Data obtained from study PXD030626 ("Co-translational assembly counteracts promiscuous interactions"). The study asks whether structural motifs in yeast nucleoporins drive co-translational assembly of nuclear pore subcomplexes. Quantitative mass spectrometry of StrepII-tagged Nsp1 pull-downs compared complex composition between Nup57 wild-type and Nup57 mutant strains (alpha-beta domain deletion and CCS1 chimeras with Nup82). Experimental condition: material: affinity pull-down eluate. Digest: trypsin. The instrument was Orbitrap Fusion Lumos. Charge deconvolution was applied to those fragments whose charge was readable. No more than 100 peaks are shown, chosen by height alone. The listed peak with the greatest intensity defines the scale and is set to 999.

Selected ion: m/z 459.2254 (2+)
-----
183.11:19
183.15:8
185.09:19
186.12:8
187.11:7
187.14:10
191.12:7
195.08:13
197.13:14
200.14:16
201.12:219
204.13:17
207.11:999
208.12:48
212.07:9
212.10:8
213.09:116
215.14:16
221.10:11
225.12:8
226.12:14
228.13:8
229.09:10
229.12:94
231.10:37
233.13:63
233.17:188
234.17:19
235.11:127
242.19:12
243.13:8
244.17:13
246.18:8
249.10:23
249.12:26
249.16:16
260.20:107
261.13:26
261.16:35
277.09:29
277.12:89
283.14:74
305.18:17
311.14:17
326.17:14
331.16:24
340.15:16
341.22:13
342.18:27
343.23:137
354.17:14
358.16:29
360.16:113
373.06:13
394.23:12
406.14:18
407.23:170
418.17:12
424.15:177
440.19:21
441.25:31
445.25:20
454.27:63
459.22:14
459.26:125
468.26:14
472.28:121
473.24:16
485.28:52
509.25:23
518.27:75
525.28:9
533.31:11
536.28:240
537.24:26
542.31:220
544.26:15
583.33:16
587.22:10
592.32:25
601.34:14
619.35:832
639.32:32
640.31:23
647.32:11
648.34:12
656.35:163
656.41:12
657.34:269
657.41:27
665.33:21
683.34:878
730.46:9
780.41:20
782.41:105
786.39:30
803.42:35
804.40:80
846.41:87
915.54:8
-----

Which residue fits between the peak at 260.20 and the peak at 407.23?
They sit 147.03 apart, and that matches methionine (M) with oxidation (residue mass 147.04).

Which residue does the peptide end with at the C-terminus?
K (lysine).

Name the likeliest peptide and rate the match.
  AYFEM[Oxidation]LK, 99%

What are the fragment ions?
207.11 is a2, 208.12 is a2 M+1, 235.11 is b2, 242.19 is y2-H2O, 260.20 is y2, 342.18 is y5++, 343.23 is y3-CH4SO, 406.14 is int(FEM[Oxidation]-H2O), 407.23 is y3, 424.15 is int(FEM[Oxidation]), 440.19 is int(YFE), 472.28 is y4-CH4SO, 518.27 is y4-H2O, 536.28 is y4, 537.24 is int(FEM[Oxidation]L), 587.22 is int(YFEM[Oxidation]), 619.35 is y5-CH4SO, 665.33 is y5-H2O, 683.34 is y5, 782.41 is y6-CH4SO, 846.41 is y6